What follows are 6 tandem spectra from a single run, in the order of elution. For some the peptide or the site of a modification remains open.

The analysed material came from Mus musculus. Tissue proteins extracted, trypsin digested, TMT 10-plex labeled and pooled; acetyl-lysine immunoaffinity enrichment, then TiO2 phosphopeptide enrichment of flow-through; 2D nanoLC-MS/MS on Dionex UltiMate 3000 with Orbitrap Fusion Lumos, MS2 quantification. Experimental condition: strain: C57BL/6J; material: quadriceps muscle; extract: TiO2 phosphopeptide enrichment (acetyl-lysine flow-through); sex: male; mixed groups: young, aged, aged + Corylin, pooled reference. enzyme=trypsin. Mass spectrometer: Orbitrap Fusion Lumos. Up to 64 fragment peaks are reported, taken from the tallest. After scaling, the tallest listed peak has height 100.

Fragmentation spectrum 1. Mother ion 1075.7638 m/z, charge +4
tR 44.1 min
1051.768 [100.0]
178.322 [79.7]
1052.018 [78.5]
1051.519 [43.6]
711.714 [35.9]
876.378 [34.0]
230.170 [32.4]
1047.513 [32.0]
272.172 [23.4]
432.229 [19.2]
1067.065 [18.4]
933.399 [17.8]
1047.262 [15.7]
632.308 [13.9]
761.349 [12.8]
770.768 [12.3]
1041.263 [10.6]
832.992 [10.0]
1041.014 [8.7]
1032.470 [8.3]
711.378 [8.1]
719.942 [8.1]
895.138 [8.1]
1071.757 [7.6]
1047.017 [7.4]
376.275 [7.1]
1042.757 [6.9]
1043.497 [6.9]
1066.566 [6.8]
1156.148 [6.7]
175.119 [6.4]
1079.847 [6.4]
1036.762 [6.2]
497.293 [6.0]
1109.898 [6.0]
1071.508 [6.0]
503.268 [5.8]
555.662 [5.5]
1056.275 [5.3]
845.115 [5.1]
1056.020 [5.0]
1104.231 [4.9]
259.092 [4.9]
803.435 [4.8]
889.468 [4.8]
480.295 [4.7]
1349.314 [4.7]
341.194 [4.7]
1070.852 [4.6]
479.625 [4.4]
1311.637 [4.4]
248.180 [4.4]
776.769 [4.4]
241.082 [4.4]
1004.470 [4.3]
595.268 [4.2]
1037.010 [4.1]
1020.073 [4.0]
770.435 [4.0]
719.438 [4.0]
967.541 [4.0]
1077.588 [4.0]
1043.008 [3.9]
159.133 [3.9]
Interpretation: (+229.16)-SDAEEDGVTGSQDEEDSK(+229.16)PK(+229.16)AEEDEILNRS(+79.97)PR, probability 85%
Molecular formula: C165[13C]12H287N45[15N]3O73P
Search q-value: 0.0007
Source protein: Calnexin (Canx, P35564)
Labelled peaks:
1051.768 [100.0] ?
178.322 [79.7] ?
1052.018 [78.5] ?
1051.519 [43.6] ?
711.714 [35.9] ?
876.378 [34.0] b6
230.170 [32.4] tag ion
1047.513 [32.0] ?
272.172 [23.4] y2
432.229 [19.2] b2
1067.065 [18.4] ?
933.399 [17.8] b7
1047.262 [15.7] ?
632.308 [13.9] b4
761.349 [12.8] b5
770.768 [12.3] ?
1041.263 [10.6] ?
832.992 [10.0] ?
1041.014 [8.7] ?
1032.470 [8.3] b8
711.378 [8.1] ?
719.942 [8.1] ?
895.138 [8.1] ?
1071.757 [7.6] p-NH3 4+ isotope
1047.017 [7.4] ?
376.275 [7.1] ?
1042.757 [6.9] ?
1043.497 [6.9] ?
1066.566 [6.8] ?
1156.148 [6.7] ?
175.119 [6.4] y1
1079.847 [6.4] ?
1036.762 [6.2] ?
497.293 [6.0] y4-H3PO4
1109.898 [6.0] ?
1071.508 [6.0] p-NH3 4+
503.268 [5.8] b3
555.662 [5.5] ?
1056.275 [5.3] ?
845.115 [5.1] ?
1056.020 [5.0] ?
1104.231 [4.9] ?
259.092 [4.9] ?
803.435 [4.8] ?
889.468 [4.8] ?
480.295 [4.7] ?
1349.314 [4.7] ?
341.194 [4.7] y3-H3PO4
1070.852 [4.6] ?
479.625 [4.4] ?
1311.637 [4.4] ?
248.180 [4.4] ?
776.769 [4.4] ?
241.082 [4.4] ?
1004.470 [4.3] a8
595.268 [4.2] y4
1037.010 [4.1] ?
1020.073 [4.0] ?
770.435 [4.0] ?
719.438 [4.0] ?
967.541 [4.0] ?
1077.588 [4.0] ?
1043.008 [3.9] ?
159.133 [3.9] ?

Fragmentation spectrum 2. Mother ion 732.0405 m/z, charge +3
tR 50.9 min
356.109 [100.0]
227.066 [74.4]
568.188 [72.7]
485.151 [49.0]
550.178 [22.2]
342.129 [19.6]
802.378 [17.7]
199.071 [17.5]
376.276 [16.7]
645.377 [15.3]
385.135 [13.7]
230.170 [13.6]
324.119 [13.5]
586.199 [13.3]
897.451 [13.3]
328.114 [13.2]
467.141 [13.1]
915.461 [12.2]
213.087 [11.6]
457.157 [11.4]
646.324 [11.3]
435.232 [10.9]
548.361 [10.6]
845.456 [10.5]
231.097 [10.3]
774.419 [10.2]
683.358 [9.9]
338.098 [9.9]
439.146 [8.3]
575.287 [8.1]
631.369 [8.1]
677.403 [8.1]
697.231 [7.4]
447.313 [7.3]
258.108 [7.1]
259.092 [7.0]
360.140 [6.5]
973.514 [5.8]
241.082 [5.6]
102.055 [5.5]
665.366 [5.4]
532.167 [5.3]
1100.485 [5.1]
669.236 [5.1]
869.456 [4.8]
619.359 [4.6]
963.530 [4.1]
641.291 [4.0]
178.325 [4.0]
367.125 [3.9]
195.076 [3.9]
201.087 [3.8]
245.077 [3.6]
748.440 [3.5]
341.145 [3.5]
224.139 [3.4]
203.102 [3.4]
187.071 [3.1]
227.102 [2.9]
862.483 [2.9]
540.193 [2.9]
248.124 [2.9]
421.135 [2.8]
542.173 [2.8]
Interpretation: (+229.16)-T(+79.97)FTTQETITNAETAK(+229.16), probability 30% or (+229.16)-TFTT(+79.97)QETITNAETAK(+229.16), probability 30% or (+229.16)-TFT(+79.97)TQETITNAETAK(+229.16), probability 20% or (+229.16)-TFTTQET(+79.97)ITNAETAK(+229.16), probability 5%
Labelled peaks, taking the likeliest candidate:
356.109 [100.0] ?
227.066 [74.4] ?
568.188 [72.7] ?
485.151 [49.0] ?
550.178 [22.2] ?
342.129 [19.6] ?
802.378 [17.7] ?
199.071 [17.5] ?
376.276 [16.7] y1
645.377 [15.3] ?
385.135 [13.7] ?
230.170 [13.6] tag ion
324.119 [13.5] ?
586.199 [13.3] ?
897.451 [13.3] ?
328.114 [13.2] ?
467.141 [13.1] ?
915.461 [12.2] ?
213.087 [11.6] ?
457.157 [11.4] ?
646.324 [11.3] ?
435.232 [10.9] ?
548.361 [10.6] y3
845.456 [10.5] y6-NH3
231.097 [10.3] ?
774.419 [10.2] ?
683.358 [9.9] ?
338.098 [9.9] ?
439.146 [8.3] ?
575.287 [8.1] ?
631.369 [8.1] ?
677.403 [8.1] y4
697.231 [7.4] ?
447.313 [7.3] y2
258.108 [7.1] ?
259.092 [7.0] ?
360.140 [6.5] ?
973.514 [5.8] ?
241.082 [5.6] ?
102.055 [5.5] imm(E)
665.366 [5.4] ?
532.167 [5.3] ?
1100.485 [5.1] b7-H2O
669.236 [5.1] ?
869.456 [4.8] ?
619.359 [4.6] ?
963.530 [4.1] y7
641.291 [4.0] b3-H2O
178.325 [4.0] ?
367.125 [3.9] ?
195.076 [3.9] ?
201.087 [3.8] ?
245.077 [3.6] ?
748.440 [3.5] y5
341.145 [3.5] ?
224.139 [3.4] ?
203.102 [3.4] ?
187.071 [3.1] ?
227.102 [2.9] ?
862.483 [2.9] y6
540.193 [2.9] ?
248.124 [2.9] ?
421.135 [2.8] ?
542.173 [2.8] ?

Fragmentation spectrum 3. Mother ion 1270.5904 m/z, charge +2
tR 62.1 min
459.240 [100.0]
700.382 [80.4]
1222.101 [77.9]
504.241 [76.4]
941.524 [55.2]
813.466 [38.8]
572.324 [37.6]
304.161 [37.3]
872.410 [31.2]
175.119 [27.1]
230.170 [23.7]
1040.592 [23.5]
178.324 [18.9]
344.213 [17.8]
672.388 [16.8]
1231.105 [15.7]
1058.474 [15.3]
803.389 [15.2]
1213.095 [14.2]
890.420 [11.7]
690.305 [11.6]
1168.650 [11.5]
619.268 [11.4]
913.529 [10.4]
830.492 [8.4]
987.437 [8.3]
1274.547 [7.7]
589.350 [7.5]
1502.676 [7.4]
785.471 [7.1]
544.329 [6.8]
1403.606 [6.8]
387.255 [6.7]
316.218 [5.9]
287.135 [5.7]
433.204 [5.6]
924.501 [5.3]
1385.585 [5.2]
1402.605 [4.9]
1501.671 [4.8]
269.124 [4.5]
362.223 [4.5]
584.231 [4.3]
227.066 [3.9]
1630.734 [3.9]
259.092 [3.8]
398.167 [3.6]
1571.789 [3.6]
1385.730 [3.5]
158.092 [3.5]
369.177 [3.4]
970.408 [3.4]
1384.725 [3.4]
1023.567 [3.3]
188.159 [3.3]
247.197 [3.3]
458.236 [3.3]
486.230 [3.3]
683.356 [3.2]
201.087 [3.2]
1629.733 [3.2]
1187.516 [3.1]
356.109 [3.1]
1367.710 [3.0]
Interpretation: (+229.16)-NDLQLQVQSEADS(+79.97)LADAEER, probability 99%
Molecular formula: C98[13C]4H168N28[15N]O44P
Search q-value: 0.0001
Labelled peaks:
459.240 [100.0] b2
700.382 [80.4] b4
1222.101 [77.9] ?
504.241 [76.4] y4
941.524 [55.2] b6
813.466 [38.8] b5
572.324 [37.6] b3
304.161 [37.3] y2
872.410 [31.2] y8-H3PO4
175.119 [27.1] y1
230.170 [23.7] tag ion
1040.592 [23.5] b7
178.324 [18.9] ?
344.213 [17.8] b1
672.388 [16.8] a4
1231.105 [15.7] ?
1058.474 [15.3] y10-H3PO4
803.389 [15.2] y7
1213.095 [14.2] ?
890.420 [11.7] ?
690.305 [11.6] y6
1168.650 [11.5] b8
619.268 [11.4] y5
913.529 [10.4] a6
830.492 [8.4] ?
987.437 [8.3] y9-H3PO4
1274.547 [7.7] y12-H3PO4
589.350 [7.5] ?
1502.676 [7.4] y14-H3PO4 isotope
785.471 [7.1] a5
544.329 [6.8] a3
1403.606 [6.8] y13-H3PO4 isotope
387.255 [6.7] ?
316.218 [5.9] a1
287.135 [5.7] y2-NH3
433.204 [5.6] y3
924.501 [5.3] b6-NH3
1385.585 [5.2] ?
1402.605 [4.9] y13-H3PO4
1501.671 [4.8] y14-H3PO4
269.124 [4.5] ?
362.223 [4.5] ?
584.231 [4.3] ?
227.066 [3.9] ?
1630.734 [3.9] y15-H3PO4 isotope
259.092 [3.8] int. EE
398.167 [3.6] ?
1571.789 [3.6] ?
1385.730 [3.5] b10 isotope
158.092 [3.5] y1-NH3
369.177 [3.4] ?
970.408 [3.4] ?
1384.725 [3.4] b10
1023.567 [3.3] b7-NH3
188.159 [3.3] ?
247.197 [3.3] ?
458.236 [3.3] ?
486.230 [3.3] y4-H2O
683.356 [3.2] b4-NH3
201.087 [3.2] int. EA
1629.733 [3.2] y15-H3PO4
1187.516 [3.1] y11-H3PO4
356.109 [3.1] ?
1367.710 [3.0] b10-NH3

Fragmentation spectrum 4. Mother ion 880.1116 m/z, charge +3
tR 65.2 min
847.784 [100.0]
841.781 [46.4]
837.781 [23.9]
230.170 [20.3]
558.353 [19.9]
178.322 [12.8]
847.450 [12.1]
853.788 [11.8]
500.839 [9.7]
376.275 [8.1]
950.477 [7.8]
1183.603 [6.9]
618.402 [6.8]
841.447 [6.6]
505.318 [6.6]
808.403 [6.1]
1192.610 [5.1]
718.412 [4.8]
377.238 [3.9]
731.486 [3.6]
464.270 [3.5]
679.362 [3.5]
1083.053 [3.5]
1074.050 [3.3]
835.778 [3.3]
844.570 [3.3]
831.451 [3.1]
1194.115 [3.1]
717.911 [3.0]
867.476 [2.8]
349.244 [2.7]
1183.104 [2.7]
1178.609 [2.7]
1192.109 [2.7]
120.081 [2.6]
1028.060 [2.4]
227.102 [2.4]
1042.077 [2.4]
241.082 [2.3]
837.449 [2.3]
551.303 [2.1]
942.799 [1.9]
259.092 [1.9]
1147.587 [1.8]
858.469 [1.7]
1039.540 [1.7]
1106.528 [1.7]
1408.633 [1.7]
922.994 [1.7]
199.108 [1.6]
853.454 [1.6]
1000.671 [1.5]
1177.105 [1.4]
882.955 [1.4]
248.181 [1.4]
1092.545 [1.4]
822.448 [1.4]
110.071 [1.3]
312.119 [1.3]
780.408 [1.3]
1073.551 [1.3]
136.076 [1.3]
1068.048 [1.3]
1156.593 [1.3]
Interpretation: (+229.16)-FSSQEAASS(+79.97)FGDDRLLIEK(+229.16), probability 50% or (+229.16)-FSSQEAAS(+79.97)SFGDDRLLIEK(+229.16), probability 50%
Source protein: Propionyl-CoA carboxylase alpha chain, mitochondrial (Pcca, Q91ZA3)
Labelled peaks, taking the likeliest candidate:
847.784 [100.0] ?
841.781 [46.4] ?
837.781 [23.9] ?
230.170 [20.3] tag ion
558.353 [19.9] y7 2+
178.322 [12.8] ?
847.450 [12.1] p-H3PO4 3+
853.788 [11.8] ?
500.839 [9.7] y6 2+
376.275 [8.1] y1
950.477 [7.8] b7
1183.603 [6.9] ?
618.402 [6.8] y3
841.447 [6.6] ?
505.318 [6.6] y2
808.403 [6.1] b5
1192.610 [5.1] ?
718.412 [4.8] y10 2+ isotope
377.238 [3.9] b1
731.486 [3.6] y4
464.270 [3.5] b2
679.362 [3.5] b4
1083.053 [3.5] ?
1074.050 [3.3] ?
835.778 [3.3] ?
844.570 [3.3] y5
831.451 [3.1] y13-H3PO4 2+
1194.115 [3.1] ?
717.911 [3.0] y10 2+
867.476 [2.8] ?
349.244 [2.7] a1
1183.104 [2.7] ?
1178.609 [2.7] ?
1192.109 [2.7] ?
120.081 [2.6] imm(F)
1028.060 [2.4] ?
227.102 [2.4] ?
1042.077 [2.4] ?
241.082 [2.3] ?
837.449 [2.3] ?
551.303 [2.1] b3
942.799 [1.9] ?
259.092 [1.9] ?
1147.587 [1.8] ?
858.469 [1.7] ?
1039.540 [1.7] ?
1106.528 [1.7] b9-H3PO4
1408.633 [1.7] ?
922.994 [1.7] ?
199.108 [1.6] ?
853.454 [1.6] ?
1000.671 [1.5] y6
1177.105 [1.4] ?
882.955 [1.4] ?
248.181 [1.4] ?
1092.545 [1.4] ?
822.448 [1.4] ?
110.071 [1.3] ?
312.119 [1.3] ?
780.408 [1.3] a5
1073.551 [1.3] ?
136.076 [1.3] ?
1068.048 [1.3] ?
1156.593 [1.3] ?

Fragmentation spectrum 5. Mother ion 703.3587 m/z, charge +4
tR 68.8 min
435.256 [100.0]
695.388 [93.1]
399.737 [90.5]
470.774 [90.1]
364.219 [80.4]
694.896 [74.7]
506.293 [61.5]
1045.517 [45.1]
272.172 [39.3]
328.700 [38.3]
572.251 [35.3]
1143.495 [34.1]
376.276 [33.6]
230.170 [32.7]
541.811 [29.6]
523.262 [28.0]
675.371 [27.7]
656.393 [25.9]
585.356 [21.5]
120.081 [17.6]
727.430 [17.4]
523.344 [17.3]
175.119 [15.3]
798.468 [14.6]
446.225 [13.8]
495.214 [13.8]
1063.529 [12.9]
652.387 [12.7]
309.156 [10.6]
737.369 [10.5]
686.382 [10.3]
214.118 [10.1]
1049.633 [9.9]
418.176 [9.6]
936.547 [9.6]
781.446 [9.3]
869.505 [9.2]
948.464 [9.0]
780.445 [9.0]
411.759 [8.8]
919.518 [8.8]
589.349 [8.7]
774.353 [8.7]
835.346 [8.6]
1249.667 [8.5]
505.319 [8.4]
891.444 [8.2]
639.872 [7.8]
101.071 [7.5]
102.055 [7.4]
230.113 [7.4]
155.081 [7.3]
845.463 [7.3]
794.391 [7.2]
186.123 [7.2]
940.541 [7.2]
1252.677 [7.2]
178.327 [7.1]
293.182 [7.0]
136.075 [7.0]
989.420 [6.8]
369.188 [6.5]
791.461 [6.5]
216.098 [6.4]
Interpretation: (+229.16)-AAAAAAAAAAAAASVGGTIPGPGPGGGQS(+79.97)PR, probability 90%
Molecular formula: C113[13C]4H194N36[15N]O41P
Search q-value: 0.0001
Source protein: Putative Polycomb group protein ASXL2 (Asxl2, Q8BZ32)
Labelled peaks:
435.256 [100.0] ?
695.388 [93.1] ?
399.737 [90.5] ?
470.774 [90.1] ?
364.219 [80.4] ?
694.896 [74.7] ?
506.293 [61.5] ?
1045.517 [45.1] y12-H3PO4
272.172 [39.3] y2
328.700 [38.3] ?
572.251 [35.3] y12 2+
1143.495 [34.1] y12
376.276 [33.6] ?
230.170 [32.7] tag ion
541.811 [29.6] ?
523.262 [28.0] y12-H3PO4 2+
675.371 [27.7] ?
656.393 [25.9] b6
585.356 [21.5] b5
120.081 [17.6] ?
727.430 [17.4] b7
523.344 [17.3] ?
175.119 [15.3] y1
798.468 [14.6] b8
446.225 [13.8] y10-H3PO4 2+
495.214 [13.8] y10 2+
1063.529 [12.9] ?
652.387 [12.7] ?
309.156 [10.6] int. PGPG
737.369 [10.5] y8-H3PO4
686.382 [10.3] ?
214.118 [10.1] int. AAA
1049.633 [9.9] ?
418.176 [9.6] y8 2+
936.547 [9.6] ?
781.446 [9.3] ?
869.505 [9.2] b9
948.464 [9.0] y11-H3PO4
780.445 [9.0] ?
411.759 [8.8] ?
919.518 [8.8] ?
589.349 [8.7] ?
774.353 [8.7] ?
835.346 [8.6] y8
1249.667 [8.5] ?
505.319 [8.4] ?
891.444 [8.2] y10-H3PO4
639.872 [7.8] ?
101.071 [7.5] imm(Q)
102.055 [7.4] ?
230.113 [7.4] int. AAS
155.081 [7.3] ?
845.463 [7.3] ?
794.391 [7.2] y9-H3PO4
186.123 [7.2] ?
940.541 [7.2] b10
1252.677 [7.2] ?
178.327 [7.1] ?
293.182 [7.0] ?
136.075 [7.0] ?
989.420 [6.8] y10
369.188 [6.5] y8-H3PO4 2+
791.461 [6.5] ?
216.098 [6.4] int. GGT

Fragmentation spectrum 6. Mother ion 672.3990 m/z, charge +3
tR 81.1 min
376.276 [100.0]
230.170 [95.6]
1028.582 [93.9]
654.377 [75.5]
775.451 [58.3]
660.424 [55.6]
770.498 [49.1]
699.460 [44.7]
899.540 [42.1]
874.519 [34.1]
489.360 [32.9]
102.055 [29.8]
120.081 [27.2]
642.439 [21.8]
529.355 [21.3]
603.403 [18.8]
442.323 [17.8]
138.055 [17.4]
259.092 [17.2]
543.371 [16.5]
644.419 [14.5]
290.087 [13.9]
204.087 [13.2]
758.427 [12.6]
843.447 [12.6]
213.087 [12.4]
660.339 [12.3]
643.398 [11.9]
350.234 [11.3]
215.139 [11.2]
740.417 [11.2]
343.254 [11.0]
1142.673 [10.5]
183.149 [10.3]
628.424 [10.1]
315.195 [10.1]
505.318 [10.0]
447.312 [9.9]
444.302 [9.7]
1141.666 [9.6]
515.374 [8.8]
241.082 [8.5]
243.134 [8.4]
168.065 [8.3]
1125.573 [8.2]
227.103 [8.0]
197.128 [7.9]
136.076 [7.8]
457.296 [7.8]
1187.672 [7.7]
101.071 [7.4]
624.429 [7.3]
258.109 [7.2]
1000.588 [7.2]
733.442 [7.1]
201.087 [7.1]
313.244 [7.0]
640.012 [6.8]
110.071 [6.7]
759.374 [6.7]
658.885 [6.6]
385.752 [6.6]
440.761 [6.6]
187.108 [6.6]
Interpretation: (+229.16)-LVSIGAEEIVDGNLK(+229.16), probability 99%
Molecular formula: C84[13C]8H157N19[15N]2O28
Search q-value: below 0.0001
Source protein: Alpha-actinin-3 (Actn3, O88990)
Labelled peaks:
376.276 [100.0] y1
230.170 [95.6] tag ion
1028.582 [93.9] b8
654.377 [75.5] ?
775.451 [58.3] y5
660.424 [55.6] y4
770.498 [49.1] b6
699.460 [44.7] b5
899.540 [42.1] b7
874.519 [34.1] y6
489.360 [32.9] y2
102.055 [29.8] imm(E)
120.081 [27.2] ?
642.439 [21.8] b4
529.355 [21.3] b3
603.403 [18.8] y3
442.323 [17.8] b2
138.055 [17.4] ?
259.092 [17.2] int. EE
543.371 [16.5] ?
644.419 [14.5] ?
290.087 [13.9] ?
204.087 [13.2] ?
758.427 [12.6] y5-NH3
843.447 [12.6] ?
213.087 [12.4] ?
660.339 [12.3] ?
643.398 [11.9] y4-NH3
350.234 [11.3] ?
215.139 [11.2] int. EI-CO
740.417 [11.2] ?
343.254 [11.0] b1
1142.673 [10.5] b9 isotope
183.149 [10.3] ?
628.424 [10.1] ?
315.195 [10.1] ?
505.318 [10.0] ?
447.312 [9.9] ?
444.302 [9.7] ?
1141.666 [9.6] b9
515.374 [8.8] ?
241.082 [8.5] int. EE-H2O
243.134 [8.4] int. EI
168.065 [8.3] ?
1125.573 [8.2] ?
227.103 [8.0] ?
197.128 [7.9] ?
136.076 [7.8] ?
457.296 [7.8] ?
1187.672 [7.7] ?
101.071 [7.4] ?
624.429 [7.3] b4-H2O
258.109 [7.2] int. GAE
1000.588 [7.2] a8
733.442 [7.1] ?
201.087 [7.1] int. AE
313.244 [7.0] ?
640.012 [6.8] ?
110.071 [6.7] ?
759.374 [6.7] ?
658.885 [6.6] ?
385.752 [6.6] ?
440.761 [6.6] ?
187.108 [6.6] int. VS